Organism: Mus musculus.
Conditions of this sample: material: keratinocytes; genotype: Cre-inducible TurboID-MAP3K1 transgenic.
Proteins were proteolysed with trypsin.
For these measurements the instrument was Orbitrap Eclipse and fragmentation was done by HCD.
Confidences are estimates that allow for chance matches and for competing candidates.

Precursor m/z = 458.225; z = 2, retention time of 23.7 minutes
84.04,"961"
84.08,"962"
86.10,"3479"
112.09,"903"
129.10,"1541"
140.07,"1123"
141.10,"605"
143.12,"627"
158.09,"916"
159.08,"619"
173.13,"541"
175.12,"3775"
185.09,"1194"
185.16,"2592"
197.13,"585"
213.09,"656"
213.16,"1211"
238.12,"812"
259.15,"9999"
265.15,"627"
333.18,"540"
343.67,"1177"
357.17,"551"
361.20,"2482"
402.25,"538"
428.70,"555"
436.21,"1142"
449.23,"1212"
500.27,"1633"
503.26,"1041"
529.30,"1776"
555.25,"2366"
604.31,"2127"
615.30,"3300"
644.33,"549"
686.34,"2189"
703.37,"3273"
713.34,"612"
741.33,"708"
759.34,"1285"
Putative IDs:
#1 (-17.03)-QTADRWR, probability 90%
Modifications: cyclisation to pyroglutamate on the N-terminus
Formula: C39H58N14O12
Cleavages seen: 3 of 6
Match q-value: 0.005
Precursor neutral mass: 914.435 Da
Order not fixed by the main ion series: Q1-T2, A3-R5
Peaks accounted for: 84.04 = a1, 112.09 = imm(R-NH3), 158.09 = y1-NH3, 175.12 = y1, 185.09 = a2, 213.09 = b2, 343.67 = y5-NH3++, 361.20 = y2, 449.23 = p-H2O++, 500.27 = y3-NH3, 555.25 = b5, 615.30 = y4-NH3, 686.34 = y5-NH3, 713.34 = a6, 741.33 = b6